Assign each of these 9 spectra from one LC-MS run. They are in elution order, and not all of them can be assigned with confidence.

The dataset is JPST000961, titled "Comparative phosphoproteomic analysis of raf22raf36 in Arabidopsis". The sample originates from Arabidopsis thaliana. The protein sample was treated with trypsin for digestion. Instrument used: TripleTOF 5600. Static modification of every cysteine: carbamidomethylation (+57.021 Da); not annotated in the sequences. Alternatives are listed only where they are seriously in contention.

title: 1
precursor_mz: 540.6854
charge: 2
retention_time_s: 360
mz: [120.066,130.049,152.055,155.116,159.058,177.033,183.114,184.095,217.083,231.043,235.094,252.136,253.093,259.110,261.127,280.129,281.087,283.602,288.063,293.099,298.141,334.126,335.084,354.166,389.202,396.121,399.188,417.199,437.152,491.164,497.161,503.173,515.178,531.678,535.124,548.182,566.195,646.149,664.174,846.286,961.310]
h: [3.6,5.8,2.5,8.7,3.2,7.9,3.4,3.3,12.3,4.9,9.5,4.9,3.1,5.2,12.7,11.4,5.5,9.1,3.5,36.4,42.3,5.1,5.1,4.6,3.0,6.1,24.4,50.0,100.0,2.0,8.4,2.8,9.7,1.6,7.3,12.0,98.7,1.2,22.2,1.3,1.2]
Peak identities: no assignments
Candidates, best first: no peptide assigned

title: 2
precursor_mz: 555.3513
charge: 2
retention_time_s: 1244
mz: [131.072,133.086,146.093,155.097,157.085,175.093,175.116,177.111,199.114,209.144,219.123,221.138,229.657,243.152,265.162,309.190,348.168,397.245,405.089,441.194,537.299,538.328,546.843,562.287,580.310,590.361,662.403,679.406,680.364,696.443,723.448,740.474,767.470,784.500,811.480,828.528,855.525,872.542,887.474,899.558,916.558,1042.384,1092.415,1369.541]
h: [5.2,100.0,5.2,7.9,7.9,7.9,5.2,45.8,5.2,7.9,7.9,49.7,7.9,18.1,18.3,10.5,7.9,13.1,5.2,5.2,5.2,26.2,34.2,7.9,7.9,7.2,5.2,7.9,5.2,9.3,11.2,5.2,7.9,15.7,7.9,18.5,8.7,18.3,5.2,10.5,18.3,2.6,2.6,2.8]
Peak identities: no assignments
Candidates, best first: none found

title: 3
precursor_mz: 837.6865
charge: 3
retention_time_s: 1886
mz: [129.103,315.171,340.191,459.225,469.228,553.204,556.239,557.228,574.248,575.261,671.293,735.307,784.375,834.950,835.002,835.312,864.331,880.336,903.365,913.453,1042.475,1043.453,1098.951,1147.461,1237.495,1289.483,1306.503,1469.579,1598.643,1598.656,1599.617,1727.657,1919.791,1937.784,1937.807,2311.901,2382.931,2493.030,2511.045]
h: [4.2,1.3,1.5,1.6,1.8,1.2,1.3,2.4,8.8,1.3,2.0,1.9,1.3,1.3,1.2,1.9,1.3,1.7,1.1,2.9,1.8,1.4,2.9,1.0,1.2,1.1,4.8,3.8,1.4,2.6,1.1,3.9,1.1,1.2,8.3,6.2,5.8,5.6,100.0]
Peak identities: no assignments
Candidates, best first: no peptide assigned

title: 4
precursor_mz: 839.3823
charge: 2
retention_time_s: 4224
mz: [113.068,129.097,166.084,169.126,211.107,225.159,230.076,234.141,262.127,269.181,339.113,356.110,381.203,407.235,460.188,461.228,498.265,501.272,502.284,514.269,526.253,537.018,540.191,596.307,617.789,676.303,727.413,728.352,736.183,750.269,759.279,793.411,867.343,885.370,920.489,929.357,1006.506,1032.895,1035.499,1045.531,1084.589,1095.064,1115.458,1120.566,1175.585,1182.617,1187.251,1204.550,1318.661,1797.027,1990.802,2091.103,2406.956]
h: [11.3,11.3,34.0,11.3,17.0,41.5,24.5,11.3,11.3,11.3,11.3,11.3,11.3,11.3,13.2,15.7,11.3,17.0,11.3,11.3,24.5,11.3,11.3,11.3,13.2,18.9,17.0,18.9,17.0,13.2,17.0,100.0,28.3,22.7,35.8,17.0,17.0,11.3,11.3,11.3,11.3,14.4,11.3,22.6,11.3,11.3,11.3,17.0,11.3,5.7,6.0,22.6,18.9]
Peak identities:
234.141	y2+ +SK
793.411	y7+
1006.506	y9+ +NV
1120.566	y10+ +N
1318.661	y12+ +PT
885.370	b8+
540.191	b5-H2O+
867.343	b8-H2O+
Candidates, best first:
1. EDDPTNNVPDSIFSK, probability 0.85
2. something unlisted, probability 0.15
Cleavages seen: 5 of 14

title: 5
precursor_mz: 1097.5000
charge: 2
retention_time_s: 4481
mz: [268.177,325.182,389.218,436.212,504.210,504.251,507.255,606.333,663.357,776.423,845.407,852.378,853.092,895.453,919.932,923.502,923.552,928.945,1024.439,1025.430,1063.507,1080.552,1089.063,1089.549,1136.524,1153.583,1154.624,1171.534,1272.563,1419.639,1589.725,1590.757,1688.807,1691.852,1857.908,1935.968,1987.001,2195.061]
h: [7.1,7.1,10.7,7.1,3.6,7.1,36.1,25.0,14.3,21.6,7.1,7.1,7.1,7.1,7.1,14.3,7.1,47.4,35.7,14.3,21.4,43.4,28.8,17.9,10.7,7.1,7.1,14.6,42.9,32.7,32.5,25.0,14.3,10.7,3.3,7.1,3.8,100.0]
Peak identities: no assignments
Candidates, best first: unknown

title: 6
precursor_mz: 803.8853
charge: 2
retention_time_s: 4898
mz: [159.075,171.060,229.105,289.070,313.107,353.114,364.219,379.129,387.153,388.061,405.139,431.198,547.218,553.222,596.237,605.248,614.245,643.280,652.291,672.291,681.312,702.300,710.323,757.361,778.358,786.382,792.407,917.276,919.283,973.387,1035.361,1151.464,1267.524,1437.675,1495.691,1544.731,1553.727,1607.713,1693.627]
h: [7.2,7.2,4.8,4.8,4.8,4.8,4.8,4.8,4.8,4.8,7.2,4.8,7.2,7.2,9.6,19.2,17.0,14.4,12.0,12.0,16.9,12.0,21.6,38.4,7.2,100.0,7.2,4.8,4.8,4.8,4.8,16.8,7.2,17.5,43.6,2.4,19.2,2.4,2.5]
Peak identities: no assignments
Candidates, best first: unidentified

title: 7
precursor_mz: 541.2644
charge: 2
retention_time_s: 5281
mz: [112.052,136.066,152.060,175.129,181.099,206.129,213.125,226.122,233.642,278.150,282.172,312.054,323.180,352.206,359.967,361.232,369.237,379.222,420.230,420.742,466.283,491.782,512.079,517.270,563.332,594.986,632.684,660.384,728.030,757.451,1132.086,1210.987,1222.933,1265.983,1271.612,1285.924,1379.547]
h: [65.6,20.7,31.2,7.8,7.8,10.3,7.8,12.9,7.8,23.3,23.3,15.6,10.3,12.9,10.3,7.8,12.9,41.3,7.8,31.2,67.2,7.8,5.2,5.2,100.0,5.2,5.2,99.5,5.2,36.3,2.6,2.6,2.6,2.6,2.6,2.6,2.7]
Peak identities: no assignments
Candidates, best first: unidentified

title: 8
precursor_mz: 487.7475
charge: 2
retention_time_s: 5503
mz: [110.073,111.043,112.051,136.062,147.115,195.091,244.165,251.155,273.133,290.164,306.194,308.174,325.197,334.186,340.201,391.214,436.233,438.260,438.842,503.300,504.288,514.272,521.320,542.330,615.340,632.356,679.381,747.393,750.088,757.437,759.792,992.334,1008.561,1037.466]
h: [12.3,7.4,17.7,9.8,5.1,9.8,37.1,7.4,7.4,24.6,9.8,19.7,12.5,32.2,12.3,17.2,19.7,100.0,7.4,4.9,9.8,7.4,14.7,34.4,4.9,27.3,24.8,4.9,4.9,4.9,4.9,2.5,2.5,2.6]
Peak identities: no assignments
Candidates, best first: no peptide assigned

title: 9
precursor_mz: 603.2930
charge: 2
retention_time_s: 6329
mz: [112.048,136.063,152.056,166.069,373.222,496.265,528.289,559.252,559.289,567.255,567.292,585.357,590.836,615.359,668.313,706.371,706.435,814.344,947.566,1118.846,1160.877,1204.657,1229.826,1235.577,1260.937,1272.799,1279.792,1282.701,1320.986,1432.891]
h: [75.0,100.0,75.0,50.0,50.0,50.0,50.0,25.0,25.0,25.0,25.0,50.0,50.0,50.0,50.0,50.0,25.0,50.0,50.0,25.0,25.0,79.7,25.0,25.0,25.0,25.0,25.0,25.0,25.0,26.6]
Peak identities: no assignments
Candidates, best first: no confident match